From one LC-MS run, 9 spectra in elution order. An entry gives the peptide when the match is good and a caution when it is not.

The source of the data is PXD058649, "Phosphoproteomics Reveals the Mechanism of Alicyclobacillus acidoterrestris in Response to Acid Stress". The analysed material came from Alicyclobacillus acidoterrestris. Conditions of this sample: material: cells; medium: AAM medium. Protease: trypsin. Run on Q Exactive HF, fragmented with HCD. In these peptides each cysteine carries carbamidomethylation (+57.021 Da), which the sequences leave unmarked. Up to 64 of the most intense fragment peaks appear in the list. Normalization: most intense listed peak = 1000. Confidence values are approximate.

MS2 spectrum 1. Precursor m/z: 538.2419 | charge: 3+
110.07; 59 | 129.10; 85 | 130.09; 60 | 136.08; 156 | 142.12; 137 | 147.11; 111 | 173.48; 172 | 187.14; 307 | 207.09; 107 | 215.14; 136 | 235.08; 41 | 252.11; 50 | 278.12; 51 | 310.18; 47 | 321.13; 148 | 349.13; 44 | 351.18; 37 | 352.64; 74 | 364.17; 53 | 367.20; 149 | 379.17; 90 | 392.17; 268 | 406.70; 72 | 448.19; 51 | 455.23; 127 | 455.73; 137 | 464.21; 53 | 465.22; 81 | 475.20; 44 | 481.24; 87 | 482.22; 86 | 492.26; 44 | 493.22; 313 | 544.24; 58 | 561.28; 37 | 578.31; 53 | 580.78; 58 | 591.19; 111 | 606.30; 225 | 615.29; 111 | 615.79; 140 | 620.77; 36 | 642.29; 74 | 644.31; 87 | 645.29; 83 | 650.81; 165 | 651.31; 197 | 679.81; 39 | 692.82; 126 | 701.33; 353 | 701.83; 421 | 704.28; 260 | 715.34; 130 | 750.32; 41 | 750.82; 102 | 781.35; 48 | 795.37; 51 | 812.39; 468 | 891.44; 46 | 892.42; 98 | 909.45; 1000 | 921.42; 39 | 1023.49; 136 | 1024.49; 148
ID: ITAS[Phospho]HNPPAYNGYK - very high, 99%
Explained intensity: 73%; Taxon: Alicyclobacillus acidoterrestris; Observed mass: 1611.704 Da; Specificity: one end was not made by the enzyme
Interpreted peaks: [(110.07, "imm H"), (129.10, "y1-H2O"), (130.09, "y1-NH3"), (136.08, "imm Y"), (147.11, "y1"), (187.14, "a2"), (215.14, "b2"), (252.11, "int. HN"), (310.18, "y2"), (352.64, "b6 2+"), (367.20, "y3"), (392.17, "b7-H2O 2+"), (406.70, "y7 2+"), (455.23, "y8 2+"), (455.73, "y8 2+ isotope"), (464.21, "y4-NH3"), (481.24, "y4"), (492.26, "b5-H3PO4"), (580.78, "y10 2+"), (606.30, "b6-H3PO4"), (615.29, "y11-H3PO4 2+"), (615.79, "y11-H3PO4 2+ isotope"), (644.31, "y5"), (650.81, "y12-H3PO4 2+"), (651.31, "y12-H3PO4 2+ isotope"), (701.33, "y13-H3PO4 2+"), (701.83, "y13-H3PO4 2+ isotope"), (704.28, "b6"), (715.34, "y6"), (750.32, "y13 2+"), (795.37, "y7-NH3"), (812.39, "y7"), (892.42, "y8-NH3"), (909.45, "y8"), (1023.49, "y9"), (1024.49, "y9 isotope")]

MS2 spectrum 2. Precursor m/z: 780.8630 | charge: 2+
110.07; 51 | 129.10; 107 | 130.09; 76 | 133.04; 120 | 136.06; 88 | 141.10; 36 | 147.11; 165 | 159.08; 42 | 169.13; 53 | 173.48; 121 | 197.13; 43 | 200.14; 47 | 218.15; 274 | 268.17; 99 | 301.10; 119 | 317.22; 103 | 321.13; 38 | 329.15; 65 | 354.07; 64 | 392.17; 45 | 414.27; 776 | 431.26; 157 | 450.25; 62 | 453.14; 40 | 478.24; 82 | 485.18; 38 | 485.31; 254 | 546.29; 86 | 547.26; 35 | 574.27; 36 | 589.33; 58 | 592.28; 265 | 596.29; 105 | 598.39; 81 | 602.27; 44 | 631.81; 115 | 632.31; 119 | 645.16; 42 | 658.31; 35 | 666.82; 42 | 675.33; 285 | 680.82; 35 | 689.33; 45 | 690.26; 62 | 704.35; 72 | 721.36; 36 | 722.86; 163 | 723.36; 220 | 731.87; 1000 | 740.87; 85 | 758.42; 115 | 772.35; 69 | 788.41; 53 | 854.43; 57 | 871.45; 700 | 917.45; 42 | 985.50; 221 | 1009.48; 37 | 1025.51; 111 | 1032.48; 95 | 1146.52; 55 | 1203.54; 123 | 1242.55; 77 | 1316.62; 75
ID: ISAS[Phospho]HNPVEDNGIK - high, 90%
Explained intensity: 55%; Taxon: Alicyclobacillus acidoterrestris; Observed mass: 1559.711 Da; Specificity: one end was not made by the enzyme
Interpreted peaks: [(110.07, "imm H"), (129.10, "y1-H2O"), (130.09, "y1-NH3"), (147.11, "y1"), (159.08, "int. SA"), (169.13, "int. PV-CO"), (197.13, "int. PV"), (317.22, "y3"), (431.26, "y4"), (478.24, "b5-H3PO4"), (546.29, "y5"), (592.28, "b6-H3PO4"), (596.29, "y11-H3PO4 2+"), (602.27, "b12-H3PO4 2+"), (631.81, "y12-H3PO4 2+"), (632.31, "y12-H3PO4 2+ isotope"), (658.31, "y6-NH3"), (675.33, "y6"), (689.33, "b7-H3PO4"), (690.26, "b6"), (731.87, "prec-H3PO4 2+"), (788.41, "b8-H3PO4"), (854.43, "y8-NH3"), (871.45, "y8"), (917.45, "b9-H3PO4"), (985.50, "y9"), (1032.48, "b10-H3PO4"), (1146.52, "b11-H3PO4"), (1203.54, "b12-H3PO4"), (1316.62, "b13-H3PO4")]

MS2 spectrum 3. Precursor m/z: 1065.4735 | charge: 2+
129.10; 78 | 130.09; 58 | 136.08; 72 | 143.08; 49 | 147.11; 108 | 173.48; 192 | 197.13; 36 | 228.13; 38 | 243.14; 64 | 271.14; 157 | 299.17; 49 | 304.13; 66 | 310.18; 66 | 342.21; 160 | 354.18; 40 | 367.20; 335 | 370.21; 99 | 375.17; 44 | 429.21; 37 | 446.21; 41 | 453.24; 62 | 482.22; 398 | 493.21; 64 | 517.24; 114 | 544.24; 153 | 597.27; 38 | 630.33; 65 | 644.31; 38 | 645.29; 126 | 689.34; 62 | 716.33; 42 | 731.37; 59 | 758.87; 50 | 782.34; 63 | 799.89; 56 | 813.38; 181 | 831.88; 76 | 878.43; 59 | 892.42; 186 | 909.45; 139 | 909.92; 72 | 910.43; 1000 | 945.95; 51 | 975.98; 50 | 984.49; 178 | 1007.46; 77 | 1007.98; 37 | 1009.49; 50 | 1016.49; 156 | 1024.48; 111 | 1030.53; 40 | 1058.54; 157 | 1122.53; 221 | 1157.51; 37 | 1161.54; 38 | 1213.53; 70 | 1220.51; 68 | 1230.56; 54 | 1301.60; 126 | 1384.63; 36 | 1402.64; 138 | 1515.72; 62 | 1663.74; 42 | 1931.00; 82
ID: AAAGVM[Oxidation]ITAS[Phospho]HNPPAYN[Deamidated]GYK - high, 90%
Explained intensity: 71%; Taxon: Alicyclobacillus acidoterrestris; Observed mass: 2128.932 Da
Interpreted peaks: [(129.10, "y1-H2O"), (130.09, "y1-NH3"), (136.08, "imm Y"), (143.08, "b2"), (147.11, "y1"), (228.13, "int. AGV"), (243.14, "a4"), (271.14, "b4"), (299.17, "int. AAGV"), (304.13, "int. GVM[Oxidation]"), (310.18, "y2"), (342.21, "a5"), (367.20, "y3"), (370.21, "b5"), (375.17, "int. AGVM[Oxidation]"), (429.21, "int. PPAY"), (453.24, "b6-CH4SO"), (482.22, "y4"), (517.24, "b6"), (544.24, "int. PPAYN[Deamidated]"), (630.33, "b7"), (645.29, "y5"), (716.33, "y6"), (731.37, "b8"), (813.38, "y7"), (831.88, "y15-H3PO4 2+"), (909.92, "y17-H3PO4 2+"), (910.43, "y8"), (1016.49, "prec-H3PO4 2+"), (1024.48, "y9"), (1122.53, "b12-H3PO4"), (1161.54, "y10"), (1220.51, "b12"), (1230.56, "y11-H3PO4"), (1301.60, "y12-H3PO4"), (1402.64, "y13-H3PO4"), (1515.72, "y14-H3PO4")]

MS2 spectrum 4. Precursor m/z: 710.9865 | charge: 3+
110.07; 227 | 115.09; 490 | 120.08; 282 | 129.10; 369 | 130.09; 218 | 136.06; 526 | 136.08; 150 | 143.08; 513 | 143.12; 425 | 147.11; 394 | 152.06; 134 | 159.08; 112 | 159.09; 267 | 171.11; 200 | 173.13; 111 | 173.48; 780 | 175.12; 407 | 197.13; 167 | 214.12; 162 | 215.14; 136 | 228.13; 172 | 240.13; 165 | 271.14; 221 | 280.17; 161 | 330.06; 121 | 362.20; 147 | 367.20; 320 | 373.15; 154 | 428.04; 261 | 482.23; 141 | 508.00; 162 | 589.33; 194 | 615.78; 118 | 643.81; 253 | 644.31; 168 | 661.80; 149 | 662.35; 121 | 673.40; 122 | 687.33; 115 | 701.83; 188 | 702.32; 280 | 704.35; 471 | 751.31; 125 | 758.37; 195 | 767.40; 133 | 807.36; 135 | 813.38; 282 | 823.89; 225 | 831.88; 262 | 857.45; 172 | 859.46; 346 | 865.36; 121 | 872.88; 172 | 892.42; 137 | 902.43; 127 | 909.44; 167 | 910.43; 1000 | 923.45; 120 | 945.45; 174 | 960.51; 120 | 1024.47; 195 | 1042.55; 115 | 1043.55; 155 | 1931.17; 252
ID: AAAGVM[Oxidation]ITAS[Phospho]HNPPAYN[Deamidated]GYK via the M+1 peak - moderate, 80% or anything else - very low, 20%
Observed mass: 2129.938 Da (M+1 peak)
Interpreted peaks: [(110.07, "imm H"), (115.09, "a2"), (129.10, "y1-H2O"), (130.09, "y1-NH3"), (136.08, "imm Y"), (143.08, "b2"), (147.11, "y1"), (214.12, "b3"), (228.13, "int. AGV"), (271.14, "b4"), (367.20, "y3"), (482.23, "y4"), (615.78, "y11-H3PO4 2+"), (701.83, "y13-H3PO4 2+"), (758.37, "y14-H3PO4 2+"), (807.36, "y14 2+"), (813.38, "y7"), (831.88, "y15-H3PO4 2+"), (910.43, "y8"), (945.45, "y18-H3PO4 2+"), (1024.47, "y9")]

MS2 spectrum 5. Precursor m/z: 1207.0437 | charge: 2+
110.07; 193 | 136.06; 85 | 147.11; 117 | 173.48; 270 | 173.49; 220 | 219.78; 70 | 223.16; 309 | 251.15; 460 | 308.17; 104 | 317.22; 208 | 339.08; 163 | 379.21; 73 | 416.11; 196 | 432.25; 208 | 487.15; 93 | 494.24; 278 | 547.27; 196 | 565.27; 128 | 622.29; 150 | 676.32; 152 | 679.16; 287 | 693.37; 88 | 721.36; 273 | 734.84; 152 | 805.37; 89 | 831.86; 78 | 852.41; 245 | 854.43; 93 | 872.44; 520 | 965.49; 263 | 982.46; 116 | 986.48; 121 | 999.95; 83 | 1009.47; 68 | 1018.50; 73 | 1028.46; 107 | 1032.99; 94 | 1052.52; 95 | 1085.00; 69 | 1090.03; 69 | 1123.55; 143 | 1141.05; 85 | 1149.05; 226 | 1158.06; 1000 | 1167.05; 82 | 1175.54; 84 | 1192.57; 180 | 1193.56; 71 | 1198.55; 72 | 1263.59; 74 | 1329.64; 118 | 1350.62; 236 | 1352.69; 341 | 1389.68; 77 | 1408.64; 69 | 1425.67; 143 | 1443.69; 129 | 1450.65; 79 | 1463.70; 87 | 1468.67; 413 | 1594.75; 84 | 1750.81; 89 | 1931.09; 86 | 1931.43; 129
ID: HLGADAGVMISAS[Phospho]HNPVEDN[Deamidated]GIK - high, 90%
Explained intensity: 63%; Taxon: Alicyclobacillus acidoterrestris; Observed mass: 2412.073 Da
Interpreted peaks: [(110.07, "imm H"), (147.11, "y1"), (223.16, "a2"), (251.15, "b2"), (308.17, "b3"), (317.22, "y3"), (379.21, "b4"), (432.25, "y4"), (494.24, "b5"), (547.27, "y5"), (565.27, "b6"), (622.29, "b7"), (676.32, "y6"), (693.37, "a8"), (721.36, "b8"), (852.41, "b9"), (854.43, "y8-H2O"), (872.44, "y8"), (965.49, "b10"), (986.48, "y9"), (999.95, "b20-H3PO4 2+"), (1028.46, "b21-H3PO4 2+"), (1032.99, "y21-H3PO4 2+"), (1052.52, "b11"), (1085.00, "b22-H3PO4 2+"), (1123.55, "b12"), (1158.06, "prec-H3PO4 2+"), (1192.57, "b13-H3PO4"), (1198.55, "prec-NH3 2+"), (1263.59, "y12-H3PO4"), (1329.64, "b14-H3PO4"), (1350.62, "y13-H3PO4"), (1443.69, "b15-H3PO4"), (1463.70, "y14-H3PO4"), (1594.75, "y15-H3PO4")]

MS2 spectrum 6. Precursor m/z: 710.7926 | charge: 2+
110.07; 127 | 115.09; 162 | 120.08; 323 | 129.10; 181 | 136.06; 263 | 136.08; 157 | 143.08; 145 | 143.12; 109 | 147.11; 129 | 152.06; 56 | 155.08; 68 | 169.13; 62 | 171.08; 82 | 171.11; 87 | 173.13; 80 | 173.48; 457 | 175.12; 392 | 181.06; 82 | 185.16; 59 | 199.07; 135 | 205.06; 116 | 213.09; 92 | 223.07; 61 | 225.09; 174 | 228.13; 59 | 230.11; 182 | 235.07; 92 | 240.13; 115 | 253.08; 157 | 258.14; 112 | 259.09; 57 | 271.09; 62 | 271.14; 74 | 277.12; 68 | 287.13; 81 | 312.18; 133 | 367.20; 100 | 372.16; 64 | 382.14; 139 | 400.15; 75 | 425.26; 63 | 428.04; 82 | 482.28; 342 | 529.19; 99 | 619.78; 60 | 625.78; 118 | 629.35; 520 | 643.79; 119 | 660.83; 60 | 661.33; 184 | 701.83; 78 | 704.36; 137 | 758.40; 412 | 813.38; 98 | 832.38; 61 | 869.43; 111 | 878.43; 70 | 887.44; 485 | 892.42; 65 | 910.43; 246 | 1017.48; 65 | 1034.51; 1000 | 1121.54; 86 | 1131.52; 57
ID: MS[Phospho]SFEEFGLHR via the M+1 peak - high, 95%
Explained intensity: 45%; Taxon: Alicyclobacillus acidoterrestris; Observed mass: 1419.571 Da (M+1 peak)
Interpreted peaks: [(110.07, "imm H"), (120.08, "imm F"), (143.12, "int. GL-CO"), (171.11, "int. GL"), (175.12, "y1"), (259.09, "int. EE"), (277.12, "int. FE"), (312.18, "y2"), (425.26, "y3"), (482.28, "y4"), (629.35, "y5"), (758.40, "y6"), (869.43, "y7-H2O"), (887.44, "y7"), (1017.48, "y8-NH3"), (1034.51, "y8"), (1121.54, "y9")]

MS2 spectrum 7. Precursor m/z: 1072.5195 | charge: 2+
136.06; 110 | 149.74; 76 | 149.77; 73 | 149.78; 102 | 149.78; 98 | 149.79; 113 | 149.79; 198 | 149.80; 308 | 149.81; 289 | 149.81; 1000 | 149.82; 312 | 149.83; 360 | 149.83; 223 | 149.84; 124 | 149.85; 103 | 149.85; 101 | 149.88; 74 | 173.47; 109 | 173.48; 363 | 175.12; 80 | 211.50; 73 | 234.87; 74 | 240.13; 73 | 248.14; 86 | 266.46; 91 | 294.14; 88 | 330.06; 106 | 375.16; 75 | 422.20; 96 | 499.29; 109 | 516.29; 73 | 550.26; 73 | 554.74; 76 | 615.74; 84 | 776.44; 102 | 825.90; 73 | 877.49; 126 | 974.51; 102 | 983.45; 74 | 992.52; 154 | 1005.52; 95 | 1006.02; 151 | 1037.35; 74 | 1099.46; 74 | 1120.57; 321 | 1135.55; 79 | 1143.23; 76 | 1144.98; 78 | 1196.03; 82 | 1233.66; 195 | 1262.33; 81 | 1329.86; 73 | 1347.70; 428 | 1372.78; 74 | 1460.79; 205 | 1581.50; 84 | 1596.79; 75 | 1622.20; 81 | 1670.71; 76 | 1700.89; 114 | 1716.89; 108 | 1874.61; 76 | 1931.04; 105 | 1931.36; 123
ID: MS[Phospho]KQQINIQDTFLNQVR via the M+1 peak - very high, 98%
Explained intensity: 21%; Taxon: Alicyclobacillus acidoterrestris; Observed mass: 2143.024 Da (M+1 peak)
Interpreted peaks: [(175.12, "y1"), (516.29, "y4"), (776.44, "y6"), (877.49, "y7"), (974.51, "y8-H2O"), (992.52, "y8"), (1120.57, "y9"), (1233.66, "y10"), (1347.70, "y11"), (1460.79, "y12"), (1716.89, "y14")]

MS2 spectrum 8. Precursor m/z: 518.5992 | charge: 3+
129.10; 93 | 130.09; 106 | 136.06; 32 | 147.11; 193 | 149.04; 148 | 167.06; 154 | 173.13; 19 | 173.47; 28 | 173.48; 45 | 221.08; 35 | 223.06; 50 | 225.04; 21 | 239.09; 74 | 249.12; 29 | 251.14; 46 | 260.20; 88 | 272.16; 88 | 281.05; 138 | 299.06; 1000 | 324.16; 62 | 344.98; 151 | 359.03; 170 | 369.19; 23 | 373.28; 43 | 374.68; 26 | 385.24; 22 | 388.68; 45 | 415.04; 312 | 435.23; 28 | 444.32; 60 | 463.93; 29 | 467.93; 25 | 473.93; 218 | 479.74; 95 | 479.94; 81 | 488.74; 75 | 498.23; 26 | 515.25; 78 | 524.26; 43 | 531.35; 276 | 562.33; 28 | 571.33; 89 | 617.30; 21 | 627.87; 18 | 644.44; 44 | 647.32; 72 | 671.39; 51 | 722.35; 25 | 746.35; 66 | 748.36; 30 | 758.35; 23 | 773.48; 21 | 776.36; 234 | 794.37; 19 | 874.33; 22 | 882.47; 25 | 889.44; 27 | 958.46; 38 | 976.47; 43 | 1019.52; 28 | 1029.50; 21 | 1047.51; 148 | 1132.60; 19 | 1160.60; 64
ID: MS[Phospho]IRPDEISALIK via the M+1 peak - very high, 99%
Explained intensity: 19%; Taxon: Alicyclobacillus acidoterrestris; Observed mass: 1552.776 Da (M+1 peak)
Interpreted peaks: [(129.10, "y1-H2O"), (130.09, "y1-NH3"), (147.11, "y1"), (260.20, "y2"), (373.28, "y3"), (444.32, "y4"), (531.35, "y5"), (562.33, "y10-H2O 2+"), (571.33, "y10 2+"), (627.87, "y11 2+"), (644.44, "y6"), (773.48, "y7")]

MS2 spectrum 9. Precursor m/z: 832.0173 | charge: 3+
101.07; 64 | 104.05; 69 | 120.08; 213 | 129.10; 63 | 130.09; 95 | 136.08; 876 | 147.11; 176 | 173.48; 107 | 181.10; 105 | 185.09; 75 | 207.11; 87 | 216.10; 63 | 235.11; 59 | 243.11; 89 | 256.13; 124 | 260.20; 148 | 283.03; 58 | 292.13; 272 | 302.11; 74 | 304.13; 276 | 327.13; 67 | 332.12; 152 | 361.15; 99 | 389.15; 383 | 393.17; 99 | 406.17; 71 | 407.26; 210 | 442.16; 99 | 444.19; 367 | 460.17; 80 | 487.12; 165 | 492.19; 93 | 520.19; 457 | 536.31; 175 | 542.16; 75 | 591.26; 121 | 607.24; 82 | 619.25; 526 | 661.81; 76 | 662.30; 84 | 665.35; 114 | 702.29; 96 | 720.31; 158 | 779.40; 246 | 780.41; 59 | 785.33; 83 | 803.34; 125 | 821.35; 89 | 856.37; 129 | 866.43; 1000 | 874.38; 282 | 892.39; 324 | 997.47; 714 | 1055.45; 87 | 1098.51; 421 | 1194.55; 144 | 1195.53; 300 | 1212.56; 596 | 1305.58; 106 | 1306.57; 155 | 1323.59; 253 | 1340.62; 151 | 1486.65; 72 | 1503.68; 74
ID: DS[Phospho]FGMVTTAYQNTMSNEEFLK via the M+1 peak - very high, 99%
Explained intensity: 77%; Taxon: Alicyclobacillus acidoterrestris; Observed mass: 2493.030 Da (M+1 peak)
Interpreted peaks: [(101.07, "imm Q"), (104.05, "imm M"), (120.08, "imm F"), (129.10, "y1-H2O"), (130.09, "y1-NH3"), (136.08, "imm Y"), (147.11, "y1"), (207.11, "int. AY-CO"), (216.10, "int. NT"), (235.11, "int. AY"), (243.11, "int. QN"), (260.20, "y2"), (283.03, "b2"), (292.13, "int. YQ"), (332.12, "b3-H3PO4"), (389.15, "b4-H3PO4"), (406.17, "int. YQN"), (407.26, "y3"), (460.17, "int. SNEE"), (487.12, "b4"), (520.19, "b5-H3PO4"), (536.31, "y4"), (619.25, "b6-H3PO4"), (661.81, "y11-H2O 2+"), (662.30, "y11-NH3 2+"), (665.35, "y5"), (720.31, "b7-H3PO4"), (779.40, "y6"), (821.35, "b8-H3PO4"), (866.43, "y7"), (892.39, "b9-H3PO4"), (997.47, "y8"), (1055.45, "b10-H3PO4"), (1098.51, "y9"), (1194.55, "y10-H2O"), (1195.53, "y10-NH3"), (1212.56, "y10"), (1323.59, "y11-NH3"), (1340.62, "y11"), (1486.65, "y12-NH3"), (1503.68, "y12")]